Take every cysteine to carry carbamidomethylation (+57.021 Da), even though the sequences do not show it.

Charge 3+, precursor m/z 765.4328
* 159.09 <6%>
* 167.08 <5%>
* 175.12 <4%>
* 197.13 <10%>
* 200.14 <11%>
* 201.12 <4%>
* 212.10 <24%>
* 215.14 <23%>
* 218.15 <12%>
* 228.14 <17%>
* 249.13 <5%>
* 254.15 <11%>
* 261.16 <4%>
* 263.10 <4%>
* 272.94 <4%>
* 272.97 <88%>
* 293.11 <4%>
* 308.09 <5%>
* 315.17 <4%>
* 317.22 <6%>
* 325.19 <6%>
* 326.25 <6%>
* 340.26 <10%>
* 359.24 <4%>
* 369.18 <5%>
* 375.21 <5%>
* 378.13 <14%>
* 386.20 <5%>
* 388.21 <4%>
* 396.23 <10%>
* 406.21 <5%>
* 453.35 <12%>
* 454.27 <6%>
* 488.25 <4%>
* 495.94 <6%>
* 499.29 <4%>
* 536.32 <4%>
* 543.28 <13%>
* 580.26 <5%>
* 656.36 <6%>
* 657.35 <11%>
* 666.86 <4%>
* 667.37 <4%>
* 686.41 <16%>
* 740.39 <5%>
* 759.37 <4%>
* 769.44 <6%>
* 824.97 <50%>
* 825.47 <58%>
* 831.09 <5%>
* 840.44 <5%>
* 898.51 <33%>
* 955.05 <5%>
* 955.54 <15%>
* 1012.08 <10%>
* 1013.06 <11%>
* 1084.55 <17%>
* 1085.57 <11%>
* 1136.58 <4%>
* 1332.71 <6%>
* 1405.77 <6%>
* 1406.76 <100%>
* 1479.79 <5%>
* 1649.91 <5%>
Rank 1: ASLNLFPVVRIPFFNFDVAK
Confidence: 0.90
Formula: C112H168N26O26; Mass error: +6.2 ppm; Bond coverage: 8 of 19; Order taken from the database: A1-L3, P7-I11, P12-F13, F14-D17, A19-K20
Ion assignments: 218.15 y2, 317.22 y3, 840.44 y7, 1084.55 y9, 824.97 y14++, 898.51 y15++, 955.05 y16++, 1012.08 y17++, 386.20 b4, 499.29 b5, 200.14 y2-H2O, 201.12 y2-NH3, 254.15 b3-H2O, 369.18 b4-NH3, 315.17 internal SLN, 375.21 internal NLF, 825.47 y14++ iso1

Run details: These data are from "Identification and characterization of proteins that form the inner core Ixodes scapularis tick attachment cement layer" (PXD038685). The study covers Ixodes scapularis and Oryctolagus cuniculus. The sample: extract: urea protein extract, trypsin digest. The enzyme used for digestion was trypsin. Spectra were acquired on Q Exactive HF.